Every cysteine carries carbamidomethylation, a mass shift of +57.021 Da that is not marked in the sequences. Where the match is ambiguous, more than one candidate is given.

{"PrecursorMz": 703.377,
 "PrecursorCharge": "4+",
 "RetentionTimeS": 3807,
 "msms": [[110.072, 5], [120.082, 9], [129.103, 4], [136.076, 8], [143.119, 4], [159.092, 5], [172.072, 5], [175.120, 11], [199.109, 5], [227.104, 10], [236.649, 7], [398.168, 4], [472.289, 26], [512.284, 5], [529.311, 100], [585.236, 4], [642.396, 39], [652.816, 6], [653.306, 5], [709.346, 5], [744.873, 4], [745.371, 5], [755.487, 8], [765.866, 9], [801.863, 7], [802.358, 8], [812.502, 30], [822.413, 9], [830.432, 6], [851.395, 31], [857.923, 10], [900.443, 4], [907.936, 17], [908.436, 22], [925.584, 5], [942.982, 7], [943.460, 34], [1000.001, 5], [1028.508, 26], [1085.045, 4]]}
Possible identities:
1. GNPEPSVHCARPDGGAVLALGLLGPVTR (highly likely)
Modifications: only the fixed ones | Formula: C121H200N38O37S | Matched intensity: 80% | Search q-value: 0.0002 | Protein: Intercellular adhesion molecule 5 (Icam5, D4A435) | Position in protein: 435-462 | Organism: Rattus norvegicus | Measured neutral mass: 2809.479 Da | Order not shown by the fragments: G1-N2, P3-E4, P5-A16, P25-T27
Assigned peaks: 110.072 is immonium H, 172.072 is b2, 175.120 is y1, 199.109 is int PE-CO, 227.104 is int PE, 236.649 is y4²⁺, 398.168 is b4, 472.289 is y4, 512.284 is y5-NH3, 529.311 is y5, 642.396 is y6, 755.487 is y7, 801.863 is b16²⁺, 802.358 is b16²⁺+i, 812.502 is y8, 851.395 is b17²⁺, 907.936 is b18²⁺, 908.436 is b18²⁺+i, 925.584 is y9, 943.460 is b19²⁺, 1000.001 is b20²⁺, 1028.508 is b21²⁺, 1085.045 is b22²⁺

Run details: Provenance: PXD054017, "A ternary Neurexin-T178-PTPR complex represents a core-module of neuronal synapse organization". Species in the dataset: Mus musculus and Rattus norvegicus. enzyme=trypsin. The data were collected using HCD fragmentation.